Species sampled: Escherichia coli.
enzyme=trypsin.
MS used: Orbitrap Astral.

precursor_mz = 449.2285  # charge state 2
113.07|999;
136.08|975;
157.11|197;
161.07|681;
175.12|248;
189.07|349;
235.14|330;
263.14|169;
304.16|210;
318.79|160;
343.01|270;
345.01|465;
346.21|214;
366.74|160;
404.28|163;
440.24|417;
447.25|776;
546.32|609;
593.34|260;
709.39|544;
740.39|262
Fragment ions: imm Y 136.08 | a2 161.07 | b2 189.07 | internal YV-28 235.14 | internal YV 263.14 | y3 346.21 | y4 447.25 | y5 546.32 | y6 709.39
First choice: GMYVTAQK
Est. probability: 99%
Other candidates: nothing close
Modifications: none | Molecular formula: C39H64N10O12S | Calculated mass: 896.4426 Da | Error: -0.2 ppm | Bonds covered: 4 of 7 | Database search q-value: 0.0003 | From protein: Glutamate/gamma-aminobutyrate antiporter (gadC, P58229) | Taxon: Escherichia coli | Precursor neutral mass: 896.442 Da | Order not fixed by the main ion series: G1-M2, A6-K8